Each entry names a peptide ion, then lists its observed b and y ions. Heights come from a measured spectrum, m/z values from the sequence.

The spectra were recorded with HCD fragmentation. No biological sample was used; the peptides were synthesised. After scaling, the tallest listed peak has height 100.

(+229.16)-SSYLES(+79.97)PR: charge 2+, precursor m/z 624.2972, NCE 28
175.119[8.0%] y1
272.172[100.0%] y2
317.202[4.0%] b1
404.234[2.0%] b2
439.170[1.0%] y3
567.298[11.0%] b3
680.382[7.0%] b4
809.424[7.0%] b5

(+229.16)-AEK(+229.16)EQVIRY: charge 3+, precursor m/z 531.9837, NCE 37
301.207[6.7%] b1
394.258[13.3%] b3^2
430.250[13.3%] b2
451.266[6.7%] y3
458.779[33.3%] b4^2
522.808[100.0%] b5^2
550.335[13.3%] y4
572.342[60.0%] b6^2
582.851[6.7%] y7^2
628.884[33.3%] b7^2
678.393[13.3%] y5

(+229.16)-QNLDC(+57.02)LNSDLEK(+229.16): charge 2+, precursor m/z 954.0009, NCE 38
358.229[87.0%] b1
376.276[100.0%] y1
472.272[71.0%] b2
505.318[35.0%] y2
585.356[25.0%] b3
618.402[76.0%] y3
700.383[85.0%] b4
733.429[13.0%] y4
820.461[17.0%] y5
860.413[23.0%] b5
934.504[17.0%] y6
973.497[10.0%] b6
1047.588[7.0%] y7
1087.540[11.0%] b7
1174.572[2.0%] b8
1207.619[12.0%] y8
1289.599[17.0%] b9
1322.646[4.0%] y9
1402.683[2.0%] b10
1435.730[2.0%] y10
1531.726[3.0%] b11
1549.773[4.0%] y11

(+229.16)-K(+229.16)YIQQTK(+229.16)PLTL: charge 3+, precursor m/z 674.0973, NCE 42
132.102[5.0%] y1
233.150[35.0%] y2
294.218[55.0%] b1^2
346.234[3.0%] y3
375.749[100.0%] b2^2
432.291[73.0%] b3^2
443.286[22.0%] y4
496.321[59.0%] b4^2
560.350[47.0%] b5^2
610.874[28.0%] b6^2
750.491[23.0%] b2
789.503[13.0%] b7^2
800.544[17.0%] y5
863.576[14.0%] b3
901.592[12.0%] y6
991.634[19.0%] b4
1029.651[7.0%] y7
1119.693[12.0%] b5
1157.709[7.0%] y8
1220.740[12.0%] b6
1433.857[2.0%] y10

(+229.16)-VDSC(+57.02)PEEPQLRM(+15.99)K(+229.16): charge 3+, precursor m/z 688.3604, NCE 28
329.239[17.0%] b1
340.210[1.0%] y3^2
376.276[8.0%] y1
396.752[2.0%] y4^2
444.266[39.0%] b2
509.307[100.0%] y6^2
523.311[3.0%] y2
531.298[4.0%] b3
573.829[56.0%] y7^2
638.350[3.0%] y8^2
686.876[13.0%] y9^2
691.328[21.0%] b4
766.892[3.0%] y10^2
770.885[5.0%] b11^2
810.408[24.0%] y11^2
844.403[2.0%] b12^2
867.921[10.0%] y12^2
917.424[23.0%] b6
1046.466[30.0%] b7

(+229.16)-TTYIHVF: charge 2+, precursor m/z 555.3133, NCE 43
166.086[3.0%] y1
265.155[3.0%] y2
331.218[7.0%] b1
402.214[2.0%] y3
423.240[3.0%] b5^2
432.266[30.0%] b2
595.329[100.0%] b3
708.413[61.0%] b4
845.472[2.0%] b5

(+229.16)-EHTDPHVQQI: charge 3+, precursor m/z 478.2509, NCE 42
132.102[10.0%] y1
248.639[14.0%] b2^2
260.160[1.0%] y2
299.163[3.0%] b3^2
356.677[47.0%] b4^2
359.213[35.0%] b1
405.203[10.0%] b5^2
473.733[21.0%] b6^2
496.272[18.0%] b2
523.267[2.0%] b7^2
597.319[7.0%] b3
712.346[100.0%] b4
721.399[2.0%] y6
809.399[12.0%] b5
946.458[1.0%] b6

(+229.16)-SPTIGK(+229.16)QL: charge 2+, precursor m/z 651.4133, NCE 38
260.160[2.0%] y2
317.202[100.0%] b1
493.316[11.0%] y7^2
515.303[22.0%] b3
521.837[16.0%] b6^2
585.866[21.0%] b7^2
617.418[12.0%] y3
628.387[23.0%] b4
674.440[49.0%] y4
685.408[8.0%] b5
787.524[18.0%] y5
888.572[13.0%] y6
985.624[70.0%] y7
1042.666[3.0%] b6

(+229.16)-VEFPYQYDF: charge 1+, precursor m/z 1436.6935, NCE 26
329.239[21.0%] b1
458.281[40.0%] b2
572.235[7.0%] y4
605.350[100.0%] b3
702.402[10.0%] b4
832.351[44.0%] y6
865.466[41.0%] b5
979.420[23.0%] y7
993.524[76.0%] b6
1108.462[7.0%] y8
1156.588[55.0%] b7
1271.615[93.0%] b8

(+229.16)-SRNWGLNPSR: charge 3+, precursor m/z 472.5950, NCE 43
175.119[100.0%] y1
180.106[3.0%] y3^2
237.127[1.0%] y4^2
237.155[20.0%] b2^2
262.151[8.0%] y2
294.177[11.0%] b3^2
317.202[9.0%] b1
359.204[61.0%] y3
387.216[2.0%] b4^2
415.727[39.0%] b5^2
472.269[28.0%] b6^2
473.247[52.0%] y4
529.291[97.0%] b7^2
550.291[3.0%] y9^2
577.817[4.0%] b8^2
586.331[21.0%] y5
587.346[8.0%] b3
621.333[13.0%] b9^2
643.352[47.0%] y6
829.432[13.0%] y7
830.447[14.0%] b5
943.474[11.0%] y8
1057.574[7.0%] b7